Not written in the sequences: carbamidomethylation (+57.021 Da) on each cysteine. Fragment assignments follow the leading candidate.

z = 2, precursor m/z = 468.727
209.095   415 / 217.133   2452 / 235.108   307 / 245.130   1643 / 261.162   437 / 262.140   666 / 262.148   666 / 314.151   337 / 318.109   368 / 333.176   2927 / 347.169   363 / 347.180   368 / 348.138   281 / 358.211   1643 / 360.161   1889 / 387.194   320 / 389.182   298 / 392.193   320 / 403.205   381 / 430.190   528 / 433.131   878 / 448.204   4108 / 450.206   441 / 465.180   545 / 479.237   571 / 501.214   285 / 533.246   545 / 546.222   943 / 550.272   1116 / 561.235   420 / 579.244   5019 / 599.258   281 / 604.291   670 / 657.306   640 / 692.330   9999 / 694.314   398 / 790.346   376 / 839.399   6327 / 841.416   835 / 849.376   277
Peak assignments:
- 262.140: y2 +DK
- 333.176: y3 +A
- 448.204: y4 +D
- 579.244: y5 +M
- 692.330: y6 +L
- 839.399: y7 +F
- 245.130: b2 +PF
- 358.211: b3 +L
- 604.291: b5 +MD
- 790.346: b7 +AD
- 430.190: y4-H2O
- 561.235: y5-H2O
- 657.306: b6-H2O
- 217.133: a2
- 261.162: internal-FL
- 360.161: internal-LMD
Peptide call: PFLMDADK
Certainty: 0.99
Mods: none
Calculated monoisotopic mass: 935.4423 Da
Intensity explained: 77%
Backbone bonds with an ion: 7 of 7
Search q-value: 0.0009
Source protein: tRNA pseudouridine synthase B (truB, P58063)
Location: 66-73
Protein's organism: Caulobacter vibrioides
Precursor neutral mass: 935.439 Da
Peptide ends: one end was not made by the enzyme

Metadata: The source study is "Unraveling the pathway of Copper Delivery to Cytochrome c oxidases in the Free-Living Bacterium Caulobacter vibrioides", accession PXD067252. The sample comes from Caulobacter vibrioides NA1000. The sample: strain: NA1000; material: whole cells. Enzyme used for proteolysis: trypsin. Instrument = timsTOF Pro.